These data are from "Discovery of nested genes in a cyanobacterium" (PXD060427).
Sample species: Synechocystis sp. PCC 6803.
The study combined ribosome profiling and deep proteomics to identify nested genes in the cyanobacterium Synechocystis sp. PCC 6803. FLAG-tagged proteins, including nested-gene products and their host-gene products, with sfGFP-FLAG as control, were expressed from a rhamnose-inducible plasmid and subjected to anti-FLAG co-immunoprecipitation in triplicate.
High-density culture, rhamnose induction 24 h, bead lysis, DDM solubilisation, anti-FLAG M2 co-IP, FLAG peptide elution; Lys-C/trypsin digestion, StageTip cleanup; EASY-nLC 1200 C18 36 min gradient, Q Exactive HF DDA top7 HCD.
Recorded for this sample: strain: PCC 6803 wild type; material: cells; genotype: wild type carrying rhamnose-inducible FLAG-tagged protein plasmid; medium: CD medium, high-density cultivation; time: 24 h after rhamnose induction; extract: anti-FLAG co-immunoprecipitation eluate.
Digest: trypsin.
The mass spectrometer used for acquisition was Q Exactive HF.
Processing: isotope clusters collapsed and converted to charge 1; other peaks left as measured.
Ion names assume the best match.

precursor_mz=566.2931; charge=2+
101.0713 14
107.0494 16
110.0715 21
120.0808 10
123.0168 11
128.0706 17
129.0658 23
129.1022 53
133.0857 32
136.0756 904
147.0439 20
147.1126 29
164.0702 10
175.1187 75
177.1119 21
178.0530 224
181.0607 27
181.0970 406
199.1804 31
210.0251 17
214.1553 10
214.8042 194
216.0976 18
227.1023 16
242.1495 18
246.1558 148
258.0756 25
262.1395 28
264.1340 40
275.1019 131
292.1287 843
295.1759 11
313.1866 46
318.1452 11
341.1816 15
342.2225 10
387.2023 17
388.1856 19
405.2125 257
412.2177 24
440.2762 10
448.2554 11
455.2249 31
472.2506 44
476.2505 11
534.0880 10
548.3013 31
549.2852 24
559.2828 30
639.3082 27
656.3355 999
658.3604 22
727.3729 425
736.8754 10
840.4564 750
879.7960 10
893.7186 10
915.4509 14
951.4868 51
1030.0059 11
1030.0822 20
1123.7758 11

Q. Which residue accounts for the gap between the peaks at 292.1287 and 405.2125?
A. A gap of 113.0838 fits leucine or isoleucine (L/I), residue mass 113.0841.

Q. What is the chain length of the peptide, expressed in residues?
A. 10 residues long.

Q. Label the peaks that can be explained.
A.
175.12,y1
246.16,y2
472.25,y4
559.28,y5
656.34,y6
727.37,y7
840.46,y8
292.13,b2
405.21,b3
476.25,b4
455.22,y4-NH3
639.31,y6-NH3
412.22,y8-NH3^2
951.49,y9-NH3
275.10,b2-NH3
387.20,b3-H2O
388.19,b3-NH3
264.13,a2
448.26,a4
214.16,QL-CO internal
227.10,PE internal
242.15,QL internal
313.19,QLA internal
101.07,imm Q
136.08,imm Y

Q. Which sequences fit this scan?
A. YQLAPSPEAR
Est. probability: 99%

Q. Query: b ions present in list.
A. b2, b3 and b4.

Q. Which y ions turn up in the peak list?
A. y1, y2, y4, y5, y6, y7 and y8.